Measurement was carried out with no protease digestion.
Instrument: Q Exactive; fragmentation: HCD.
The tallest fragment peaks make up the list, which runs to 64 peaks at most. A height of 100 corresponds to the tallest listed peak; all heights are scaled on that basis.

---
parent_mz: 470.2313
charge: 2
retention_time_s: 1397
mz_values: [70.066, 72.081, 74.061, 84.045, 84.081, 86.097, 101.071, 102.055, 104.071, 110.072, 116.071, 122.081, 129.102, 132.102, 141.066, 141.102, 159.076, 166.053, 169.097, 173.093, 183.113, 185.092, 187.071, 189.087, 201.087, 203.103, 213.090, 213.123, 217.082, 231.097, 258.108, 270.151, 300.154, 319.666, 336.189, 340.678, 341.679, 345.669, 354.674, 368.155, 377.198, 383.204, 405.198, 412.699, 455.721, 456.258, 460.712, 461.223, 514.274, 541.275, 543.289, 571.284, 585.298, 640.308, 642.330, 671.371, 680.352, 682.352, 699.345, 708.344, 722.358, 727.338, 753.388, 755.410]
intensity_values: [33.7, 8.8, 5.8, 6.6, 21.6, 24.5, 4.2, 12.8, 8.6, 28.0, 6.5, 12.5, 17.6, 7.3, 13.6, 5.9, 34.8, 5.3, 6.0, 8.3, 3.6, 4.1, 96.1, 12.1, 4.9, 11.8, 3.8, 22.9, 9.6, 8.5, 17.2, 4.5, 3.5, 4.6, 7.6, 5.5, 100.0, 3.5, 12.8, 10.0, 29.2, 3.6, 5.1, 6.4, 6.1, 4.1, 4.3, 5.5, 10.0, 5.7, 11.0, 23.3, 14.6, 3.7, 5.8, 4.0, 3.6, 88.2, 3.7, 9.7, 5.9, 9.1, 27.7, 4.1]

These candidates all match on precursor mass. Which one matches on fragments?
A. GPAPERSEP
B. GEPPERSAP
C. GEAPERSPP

Result: C, GEAPERSPP.

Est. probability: 99%
Interpreted peaks: 70.066 [imm(P)], 84.045 [imm(E-H2O)], 102.055 [imm(E)], 116.071 [y1], 141.102 [int. AP-CO], 159.076 [a2], 169.097 [int. AP], 173.093 [int. EA-CO], 185.092 [int. SP], 187.071 [b2], 201.087 [int. EA], 213.123 [y2], 258.108 [b3], 300.154 [y3], 341.679 [y6++], 377.198 [y7++], 383.204 [int. PER], 412.699 [b8++], 456.258 [y4], 461.223 [parent-H2O++], 585.298 [y5], 640.308 [b6], 682.352 [y6], 699.345 [a7], 727.338 [b7], 753.388 [y7]